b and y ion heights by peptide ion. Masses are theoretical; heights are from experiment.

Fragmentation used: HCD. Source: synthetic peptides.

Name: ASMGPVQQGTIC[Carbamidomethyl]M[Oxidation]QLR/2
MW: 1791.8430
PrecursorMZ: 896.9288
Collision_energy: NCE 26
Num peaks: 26
175.119 14 y1
288.203 7 y2
347.138 10 b4
416.262 7 y3
543.260 19 b6
563.297 10 y4
625.803 10 y10^2+
671.318 21 b7
723.328 50 y5
723.863 76 y12^2+
752.374 83 y13^2+
799.377 22 b8
817.894 62 y14^2+
836.412 21 y6
856.398 10 b9
861.410 9 y15^2+
937.459 17 y7
957.446 3 b10
994.481 100 y8
1070.530 5 b11
1122.539 67 y9
1250.598 55 y10
1349.666 3 y11
1446.719 10 y12
1503.741 5 y13
1618.739 2 b15

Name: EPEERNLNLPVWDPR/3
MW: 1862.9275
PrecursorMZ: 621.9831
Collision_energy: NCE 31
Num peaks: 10
175.119 5 y1
272.172 100 y2
385.203 5 y6^2+
491.733 1 b8^2+
573.278 6 y4
672.346 5 y5
769.399 36 y6
882.483 2 y7
982.459 3 b8
1095.543 4 b9

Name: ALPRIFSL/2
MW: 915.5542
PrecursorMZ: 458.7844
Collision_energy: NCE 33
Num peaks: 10
132.102 11 y1
185.128 9 b2
219.134 10 y2
366.724 6 y6^2+
438.282 2 b4
551.366 2 b5
635.388 3 y5
698.435 4 b6
732.440 100 y6
785.467 4 b7